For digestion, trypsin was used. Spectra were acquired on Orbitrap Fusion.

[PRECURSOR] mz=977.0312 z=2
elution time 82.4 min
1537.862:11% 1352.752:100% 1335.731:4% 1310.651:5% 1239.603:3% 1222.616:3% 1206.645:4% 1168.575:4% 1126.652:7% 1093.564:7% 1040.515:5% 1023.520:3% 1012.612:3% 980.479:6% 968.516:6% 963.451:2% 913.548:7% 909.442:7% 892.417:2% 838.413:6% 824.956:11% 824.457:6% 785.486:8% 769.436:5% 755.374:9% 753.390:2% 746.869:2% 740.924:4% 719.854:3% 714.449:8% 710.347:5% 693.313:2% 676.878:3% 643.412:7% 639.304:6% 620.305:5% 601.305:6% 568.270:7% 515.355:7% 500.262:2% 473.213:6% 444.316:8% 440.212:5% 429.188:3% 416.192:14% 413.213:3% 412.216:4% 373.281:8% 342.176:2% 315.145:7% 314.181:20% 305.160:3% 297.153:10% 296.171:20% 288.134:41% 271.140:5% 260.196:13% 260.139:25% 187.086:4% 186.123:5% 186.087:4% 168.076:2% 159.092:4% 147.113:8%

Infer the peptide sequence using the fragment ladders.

A neutral mass of 1952.048 Da follows from the precursor at m/z 977.0312 with charge 2+.

Starting from water plus a proton (19.018), the y series reads from the C-terminus:
y1 147.113: +128.095 = K
y2 260.196: +113.083 = L/I
y3 373.281: +113.085 = L/I
y4 444.316: +71.035 = A
y5 515.355: +71.039 = A
y6 643.412: +128.057 = Q
y7 714.449: +71.037 = A
y8 785.486: +71.037 = A
y9 913.548: +128.062 = Q
y10 1012.612: +99.064 = V
y11 1126.652: +114.040 = N
y13 1352.752: +226.100 = a gap, perhaps E + P
y15 1537.862: +185.110 = a gap, perhaps G + K
MH+ minus the last y ion: 415.19 = a gap (residues unknown)

Stepping through the b ions from the N-terminus, beginning from a proton (1.007):
b2 288.134: +287.127 = a gap, perhaps M + R, or T + W
b3 416.192: +128.058 = Q
b4 473.213: +57.021 = G
b5 601.305: +128.092 = K
b? 1040.515: +439.210 = a gap (residues unknown)
b? 1168.575: +128.060 = Q
b? 1239.603: +71.028 = A
b? 1310.651: +71.048 = A

Putting the steps together: (287.127 Da)QGK(226.100 Da)NVQAAQAALLK. This is not a full sequence. L is written for L/I.

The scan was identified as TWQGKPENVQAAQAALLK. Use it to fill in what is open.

TW accounts for the 287.127 gap (calc. 287.127).
PE accounts for the 226.100 gap (calc. 226.095).
Total: 1952.048 Da calculated, 1952.048 Da from the precursor.

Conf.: very high, 99%
Fragment annotation:
y1+ 147.113
Imm-W 159.092
internal QG 186.087
internal GK 186.123
a2+ 260.139
y2+ 260.196
internal QAA 271.140
b2+ 288.134
internal QGK 314.181
internal WQ 315.145
internal NVQ 342.176
y3+ 373.281
internal GKPE 412.216
internal NVQA 413.213
b3+ 416.192
internal PENV 440.212
y4+ 444.316
b4+ 473.213
internal WQGK 500.262
y5+ 515.355
internal PENVQ 568.270
b5+ 601.305
b11++ 620.305
internal PENVQA 639.304
y6+ 643.412
y13++ 676.878
y7+ 714.449
b13++ 719.854
y14++ 740.924
b14-NH3++ 746.869
b14++ 755.374
y15++ 769.436
y8+ 785.486
y16-H2O++ 824.457
y16-NH3++ 824.956
y9+ 913.548
precursor-NH3++ 968.516
y10+ 1012.612
b9+ 1040.515
y11+ 1126.652
b10+ 1168.575
b11+ 1239.603
b12+ 1310.651
y13-NH3+ 1335.731
y13+ 1352.752
y15+ 1537.862